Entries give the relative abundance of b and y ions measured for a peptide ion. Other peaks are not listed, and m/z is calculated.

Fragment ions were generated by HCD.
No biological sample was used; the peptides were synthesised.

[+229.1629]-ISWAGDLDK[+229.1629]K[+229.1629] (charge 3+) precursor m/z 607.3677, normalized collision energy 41
mz[343.254]=72 b(1)
mz[367.270]=100 y(2)++
mz[376.276]=58 y(1)
mz[424.784]=7 y(3)++
mz[430.286]=51 b(2)
mz[481.326]=78 y(4)++
mz[567.350]=23 y(6)++
mz[602.869]=32 y(7)++
mz[616.366]=29 b(3)
mz[687.403]=29 b(4)
mz[695.908]=21 y(8)++
mz[733.534]=25 y(2)
mz[739.424]=67 y(9)++
mz[848.561]=7 y(3)
mz[859.451]=53 b(6)
mz[961.645]=5 y(4)
mz[972.535]=6 b(7)
mz[1087.562]=37 b(8)
mz[1133.693]=22 y(6)
mz[1204.730]=8 y(7)

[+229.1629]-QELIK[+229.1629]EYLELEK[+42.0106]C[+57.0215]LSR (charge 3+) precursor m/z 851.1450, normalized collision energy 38
mz[175.119]=52 y(1)
mz[262.151]=9 y(2)
mz[358.229]=38 b(1)
mz[375.235]=7 y(3)
mz[487.271]=57 b(2)
mz[535.266]=14 y(4)
mz[535.852]=25 b(5)++
mz[600.355]=100 b(3)
mz[681.905]=46 b(7)++
mz[705.371]=37 y(5)
mz[713.440]=28 b(4)
mz[738.447]=40 b(8)++
mz[802.969]=71 b(9)++
mz[834.414]=20 y(6)
mz[859.511]=23 b(10)++
mz[919.998]=20 y(12)++
mz[924.032]=36 b(11)++
mz[947.498]=31 y(7)
mz[976.540]=10 y(13)++
mz[1009.085]=13 b(12)++
mz[1033.082]=17 y(14)++
mz[1076.541]=26 y(8)
mz[1089.100]=9 b(13)++
mz[1097.603]=20 y(15)++
mz[1189.158]=12 b(15)++
mz[1189.625]=37 y(9)
mz[1352.688]=20 y(10)
mz[1481.730]=15 y(11)

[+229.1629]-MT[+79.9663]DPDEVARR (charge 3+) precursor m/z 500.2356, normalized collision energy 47
mz[166.114]=1 y(2)++
mz[175.119]=100 y(1)
mz[201.632]=4 y(3)++
mz[251.166]=24 y(4)++
mz[315.688]=61 y(5)++
mz[331.220]=5 y(2)
mz[361.211]=24 b(1)
mz[373.201]=8 y(6)++
mz[402.257]=10 y(3)
mz[421.728]=70 y(7)++
mz[501.326]=6 y(4)
mz[630.368]=6 y(5)
mz[657.252]=4 b(3)
mz[745.395]=4 y(6)
mz[842.448]=2 y(7)

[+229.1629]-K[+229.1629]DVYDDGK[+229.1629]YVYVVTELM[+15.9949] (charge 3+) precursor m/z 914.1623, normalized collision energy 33
mz[166.053]=100 y(1)
mz[279.137]=87 y(2)
mz[351.731]=26 b(2)++
mz[401.265]=8 b(3)++
mz[408.180]=3 y(3)
mz[482.797]=5 b(4)++
mz[509.228]=15 y(4)
mz[540.310]=28 b(5)++
mz[587.428]=7 b(1)
mz[597.824]=30 b(6)++
mz[608.296]=3 y(5)
mz[626.335]=2 b(7)++
mz[702.455]=15 b(2)
mz[707.364]=2 y(6)
mz[745.412]=34 y(10)++
mz[801.523]=3 b(3)
mz[804.964]=16 b(8)++
mz[886.495]=34 b(9)++
mz[936.030]=56 b(10)++
mz[1017.561]=80 b(11)++
mz[1067.095]=92 b(12)++
mz[1079.614]=11 b(5)
mz[1116.630]=51 b(13)++
mz[1167.153]=21 b(14)++
mz[1194.641]=18 b(6)
mz[1231.675]=36 b(15)++
mz[1288.217]=5 b(16)++

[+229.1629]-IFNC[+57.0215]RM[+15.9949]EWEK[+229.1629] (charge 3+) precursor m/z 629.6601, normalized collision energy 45
mz[343.254]=100 b(1)
mz[376.276]=88 y(1)
mz[460.752]=20 b(5)++
mz[490.323]=61 b(2)
mz[505.318]=67 y(2)
mz[534.270]=3 b(6)++
mz[604.366]=69 b(3)
mz[691.398]=45 y(3)
mz[764.396]=32 b(4)
mz[820.440]=24 y(4)

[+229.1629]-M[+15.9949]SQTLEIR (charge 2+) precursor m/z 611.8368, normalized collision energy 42
mz[175.119]=62 y(1)
mz[288.203]=100 y(2)
mz[377.206]=3 b(1)
mz[464.238]=1 b(2)
mz[530.330]=7 y(4)
mz[592.296]=3 b(3)
mz[631.377]=5 y(5)
mz[693.344]=5 b(4)
mz[759.436]=20 y(6)
mz[806.428]=2 b(5)
mz[846.468]=22 y(7)
mz[935.471]=3 b(6)

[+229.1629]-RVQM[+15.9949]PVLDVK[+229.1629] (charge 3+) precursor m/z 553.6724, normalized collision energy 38
mz[193.639]=6 b(1)++
mz[243.174]=2 b(2)++
mz[307.203]=19 b(3)++
mz[376.276]=64 y(1)
mz[380.720]=18 b(4)++
mz[386.271]=6 b(1)
mz[429.247]=9 b(5)++
mz[450.292]=6 y(6)++
mz[475.344]=100 y(2)
mz[478.781]=35 b(6)++
mz[485.340]=6 b(2)
mz[535.323]=12 b(7)++
mz[590.371]=94 y(3)
mz[592.837]=21 b(8)++
mz[613.398]=5 b(3)
mz[703.455]=93 y(4)
mz[760.434]=4 b(4)
mz[802.524]=12 y(5)
mz[899.576]=24 y(6)
mz[1184.666]=3 b(8)

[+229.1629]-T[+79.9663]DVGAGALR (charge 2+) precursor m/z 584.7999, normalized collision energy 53
mz[175.119]=100 y(1)
mz[288.203]=7 y(2)
mz[359.240]=4 y(3)
mz[411.184]=4 b(1)
mz[416.262]=8 y(4)
mz[487.299]=6 y(5)
mz[526.211]=5 b(2)
mz[544.320]=16 y(6)
mz[625.280]=2 b(3)
mz[643.389]=36 y(7)
mz[682.301]=5 b(4)
mz[758.416]=4 y(8)

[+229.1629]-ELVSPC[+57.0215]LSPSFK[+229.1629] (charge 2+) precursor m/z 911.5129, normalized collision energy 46
mz[359.213]=100 b(1)
mz[376.276]=25 y(1)
mz[472.297]=63 b(2)
mz[523.344]=10 y(2)
mz[571.365]=26 b(3)
mz[610.376]=5 y(3)
mz[658.397]=13 b(4)
mz[707.429]=22 y(4)
mz[794.461]=7 y(5)
mz[907.545]=2 y(6)
mz[915.481]=4 b(6)
mz[1164.628]=1 y(8)

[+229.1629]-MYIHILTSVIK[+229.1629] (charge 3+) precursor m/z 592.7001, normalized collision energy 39
mz[361.211]=3 b(1)
mz[376.276]=29 y(1)
mz[387.712]=100 b(4)++
mz[444.254]=20 b(5)++
mz[489.360]=33 y(2)
mz[500.796]=8 b(6)++
mz[524.274]=16 b(2)
mz[551.320]=2 b(7)++
mz[588.428]=12 y(3)
mz[594.836]=1 b(8)++
mz[637.358]=67 b(3)
mz[675.460]=20 y(4)
mz[774.417]=22 b(4)
mz[776.508]=27 y(5)
mz[887.501]=2 b(5)
mz[889.592]=15 y(6)
mz[1002.676]=1 y(7)

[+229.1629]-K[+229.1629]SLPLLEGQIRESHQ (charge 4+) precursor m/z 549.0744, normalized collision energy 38
mz[147.076]=54 y(1)
mz[186.087]=2 y(3)++
mz[284.135]=6 y(2)
mz[294.218]=10 b(1)++
mz[337.734]=25 b(2)++
mz[371.167]=5 y(3)
mz[394.276]=100 b(3)++
mz[442.802]=15 b(4)++
mz[477.741]=5 y(8)++
mz[499.344]=92 b(5)++
mz[500.210]=2 y(4)
mz[542.263]=2 y(9)++
mz[555.886]=38 b(6)++
mz[565.362]=8 b(11)+++
mz[587.428]=5 b(1)
mz[598.805]=3 y(10)++
mz[608.377]=13 b(12)+++
mz[620.407]=23 b(7)++
mz[637.387]=44 b(13)+++
mz[648.918]=7 b(8)++
mz[656.311]=4 y(5)
mz[683.074]=15 b(14)+++
mz[703.873]=4 y(12)++
mz[712.948]=11 b(9)++
mz[769.395]=4 y(6)
mz[787.544]=8 b(3)
mz[954.475]=11 y(8)
mz[997.681]=3 b(5)
mz[1083.518]=7 y(9)
mz[1196.602]=4 y(10)